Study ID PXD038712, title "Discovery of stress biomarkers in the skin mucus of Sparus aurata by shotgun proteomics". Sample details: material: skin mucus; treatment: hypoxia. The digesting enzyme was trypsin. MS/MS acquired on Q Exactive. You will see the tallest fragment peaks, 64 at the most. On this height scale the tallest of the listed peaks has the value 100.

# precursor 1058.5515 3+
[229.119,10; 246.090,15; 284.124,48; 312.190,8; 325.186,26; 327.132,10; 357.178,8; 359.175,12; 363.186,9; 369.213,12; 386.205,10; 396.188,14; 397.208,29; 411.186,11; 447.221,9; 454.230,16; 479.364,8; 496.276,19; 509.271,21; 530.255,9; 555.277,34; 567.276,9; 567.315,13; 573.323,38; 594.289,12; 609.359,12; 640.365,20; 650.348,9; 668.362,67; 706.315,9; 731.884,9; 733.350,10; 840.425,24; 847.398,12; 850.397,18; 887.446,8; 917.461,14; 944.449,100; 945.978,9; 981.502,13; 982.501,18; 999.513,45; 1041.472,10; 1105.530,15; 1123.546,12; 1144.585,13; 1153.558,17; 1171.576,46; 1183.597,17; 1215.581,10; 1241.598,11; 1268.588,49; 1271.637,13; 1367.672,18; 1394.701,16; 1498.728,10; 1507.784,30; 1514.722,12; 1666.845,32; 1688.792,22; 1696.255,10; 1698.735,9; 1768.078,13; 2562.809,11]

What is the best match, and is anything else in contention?
TPINEIPYAPSPNLPADLVLNPNC[Carbamidomethyl]PLSEK
Estimated confidence: 0.90

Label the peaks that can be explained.
944.449 (y8) | 668.362 (b6) | 284.124 (int PAD) | 1171.576 (y10) | 999.513 (b9) | 573.323 (y5) | 555.277 (b5) | 1666.845 (y15) | 1507.784 (b14) | 397.208 (int LPAD) | 325.186 (int PIN) | 509.271 (int PSPNL) | 640.365 (a6) | 496.276 (int PADLV) | 1153.558 (y10-H2O) | 1183.597 (b11) | 1394.701 (b13) | 454.230 (int PINE) | 396.188 (int PSPN) | 567.315 (int PINEI) | 981.502 (b9-H2O) | 847.398 (y7) | 609.359 (int PADLVL) | 229.119 (int DL) | 733.350 (y6) | 1041.472 (y9-NH3) | 650.348 (b6-H2O) | 363.186 (y3) | 357.178 (int INE) | 312.190 (b3)

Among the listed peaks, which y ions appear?
y3, y5, y6, y7, y8, y10 and y15.

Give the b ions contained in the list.
b3, b5, b6, b9, b11, b13 and b14.

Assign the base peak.
Ion y8 is the peak at m/z 944.449: the last 8 residues (PNCPLSEK), charge 1+.